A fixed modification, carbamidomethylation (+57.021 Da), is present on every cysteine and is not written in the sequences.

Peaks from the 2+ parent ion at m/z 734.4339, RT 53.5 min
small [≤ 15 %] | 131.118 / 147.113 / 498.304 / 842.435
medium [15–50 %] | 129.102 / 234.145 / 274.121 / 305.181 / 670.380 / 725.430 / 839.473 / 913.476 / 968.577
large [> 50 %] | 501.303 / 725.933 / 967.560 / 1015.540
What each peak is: y1 +K = 147.11; y2 +S = 234.15; y3 +A = 305.18; y5 +PV = 501.30; b4 = 498.30; b7 +NQV = 839.47; b8 +K = 967.56; y1-H2O = 129.10; prec-H2O^2 = 725.43; prec-H2O^2 M+1 = 725.93
Sequence: IRIDNQVKPVASK
Probability: 99%
Runners-up: none close
Chemical formula: C64H114N20O19
Theoretical neutral mass: 1466.8569 Da
Cleavages seen: 6 of 12
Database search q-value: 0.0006
From protein: D-alanyl-D-alanine carboxypeptidase (dacB, Q88L37)
Protein positions: 194-206
Stretches of unproven order: I1-D4, N5-V7, P9-V10

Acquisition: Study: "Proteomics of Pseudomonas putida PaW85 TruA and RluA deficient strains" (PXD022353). The sample material stems from Pseudomonas putida KT2440. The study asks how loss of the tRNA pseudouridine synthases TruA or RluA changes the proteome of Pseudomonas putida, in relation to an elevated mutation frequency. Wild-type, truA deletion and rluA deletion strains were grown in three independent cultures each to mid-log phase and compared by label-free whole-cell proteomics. Experimental condition: strain: PaW85 (KT2440 isogenic); material: whole cells; genotype: rluA deletion; medium: M9 glucose + casamino acids; time: mid-log phase. Protein digestion was performed with trypsin. The instrument used was LTQ Orbitrap XL.